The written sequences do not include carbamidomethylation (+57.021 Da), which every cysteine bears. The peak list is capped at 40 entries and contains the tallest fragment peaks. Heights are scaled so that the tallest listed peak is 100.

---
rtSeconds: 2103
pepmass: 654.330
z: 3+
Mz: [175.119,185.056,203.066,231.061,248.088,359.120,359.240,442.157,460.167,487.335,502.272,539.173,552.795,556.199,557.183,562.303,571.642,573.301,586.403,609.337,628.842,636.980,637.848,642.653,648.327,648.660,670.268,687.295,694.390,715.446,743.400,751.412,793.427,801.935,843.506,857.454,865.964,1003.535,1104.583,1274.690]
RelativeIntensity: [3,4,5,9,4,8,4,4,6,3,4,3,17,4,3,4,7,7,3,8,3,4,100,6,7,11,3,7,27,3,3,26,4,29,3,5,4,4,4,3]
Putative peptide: DDQTNIGLTCQEVKALR
Posterior probability: 99%
Formula: C80H137N25O30S
Neutral mass: 1959.968 Da
Residues whose order the peaks leave open: A15-L16
Identified fragments: 175.119 (y1), 203.066 (a2), 231.061 (b2), 359.120 (b3), 359.240 (y3), 442.157 (b4-H2O), 460.167 (b4), 487.335 (y4), 502.272 (y8++), 552.795 (y9++), 556.199 (b5-H2O), 557.183 (b5-NH3), 586.403 (y5), 609.337 (y10++), 628.842 (y11-H2O++), 637.848 (y11++), 648.327 (precursor-H2O+++), 648.660 (precursor-NH3+++), 670.268 (b6-NH3), 687.295 (b6), 694.390 (y12++), 715.446 (y6), 751.412 (y13++), 793.427 (y14-NH3++), 801.935 (y14++), 843.506 (y7), 857.454 (y15-NH3++), 865.964 (y15++), 1003.535 (y8), 1104.583 (y9), 1274.690 (y11)

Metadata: Conditions of this sample: run type: standard. Fragmentation method: HCD. Origin: chemical peptide synthesis.